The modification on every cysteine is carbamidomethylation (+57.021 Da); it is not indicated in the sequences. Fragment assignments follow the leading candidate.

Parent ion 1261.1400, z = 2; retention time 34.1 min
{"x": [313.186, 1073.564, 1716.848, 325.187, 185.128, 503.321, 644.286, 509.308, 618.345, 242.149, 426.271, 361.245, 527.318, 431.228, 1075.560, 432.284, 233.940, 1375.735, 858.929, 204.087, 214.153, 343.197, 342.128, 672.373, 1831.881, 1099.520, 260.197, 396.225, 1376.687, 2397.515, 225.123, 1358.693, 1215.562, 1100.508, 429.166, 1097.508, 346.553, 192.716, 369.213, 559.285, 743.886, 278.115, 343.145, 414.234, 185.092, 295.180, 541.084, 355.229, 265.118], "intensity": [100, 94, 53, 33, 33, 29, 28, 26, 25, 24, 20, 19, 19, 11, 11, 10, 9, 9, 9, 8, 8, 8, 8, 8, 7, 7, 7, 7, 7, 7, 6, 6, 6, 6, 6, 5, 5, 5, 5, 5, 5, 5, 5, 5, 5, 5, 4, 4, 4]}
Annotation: y(2) at 260.20 | y(3) at 361.25 | y(4) at 432.28 | y(5) at 503.32 | y(6) at 618.35 | y(10) at 1073.56 | y(13) at 1375.74 | y(16) at 1716.85 | y(16)^2+ at 858.93 | b(2) at 185.13 | b(3) at 313.19 | b(4) at 426.27 | b(5) at 527.32 | y(13)-NH3 at 1358.69 | y(14)-H2O^2+ at 743.89 | b(3)-H2O at 295.18 | b(5)-H2O at 509.31 | b(6)-H2O at 672.37 | b(11)-NH3 at 1215.56 | internal-IQ-CO at 214.15 | internal-IQ at 242.15 | internal-TY at 265.12 | internal-YN at 278.12 | internal-QLT-H2O at 325.19 | internal-PDE at 342.13 | internal-PNM at 343.15 | internal-QLT at 343.20 | internal-PDESSK at 644.29
Sequences that fit:
1) AIQLTYNPDESSKPNMIDAATLK picked at isotope +1 (highly likely, 85%)
2) other (less likely, 15%)
Molecular formula: C109H178N28O38S
Explained intensity: 82%
Cleavages seen: 12 of 22

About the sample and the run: The sample was prepared from Homo sapiens. Recorded for this sample: material: lung tissue; clinical group: adjacent non-tumor lung; method: label-free LC-MS/MS, Q Exactive, basic reversed-phase fractionation; fraction: bRPLC fraction 12. Peptides were generated by digestion with trypsin. Fragmentation = HCD.